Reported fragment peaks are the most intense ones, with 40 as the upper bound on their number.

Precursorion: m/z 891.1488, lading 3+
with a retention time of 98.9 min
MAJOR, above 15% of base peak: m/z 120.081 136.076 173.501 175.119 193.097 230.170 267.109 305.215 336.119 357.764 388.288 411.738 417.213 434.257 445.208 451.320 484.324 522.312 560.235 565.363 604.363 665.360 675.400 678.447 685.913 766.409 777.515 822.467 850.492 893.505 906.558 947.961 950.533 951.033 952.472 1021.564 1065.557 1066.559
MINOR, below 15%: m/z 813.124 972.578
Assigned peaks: {"451.32": "y1", "565.36": "y2", "678.45": "y3", "777.52": "y4", "906.56": "y5", "522.31": "y6^2", "665.36": "b3", "766.41": "b4", "952.47": "b6", "1065.56": "b7", "947.96": "b14^2", "120.08": "immonium F", "305.22": "intact tag", "1066.56": "b7+i"}
Proposed peptides: {"(+304.21)-SC(+57.02)LTGEILSSFEHEVLNK(+304.21)": "99%"}
Modified residues: a TMTpro tag on the N-terminus, carbamidomethylation on C2 and a TMTpro tag on K18; Molecular formula: C105[13C]14H193N25[15N]4O37S; Bonds covered: 10 of 17; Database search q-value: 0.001; Precursor neutral mass: 2670.425 Da; Order not fixed by the main ion series: S1-L3, G5-E6, L8-E12

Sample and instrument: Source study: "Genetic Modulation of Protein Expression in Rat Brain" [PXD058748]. The origin of the sample is Rattus norvegicus. Sample details: material: whole brain. Enzymatic digestion was performed using trypsin. The fragmentation method was HCD, and the measurements were made on Orbitrap Fusion.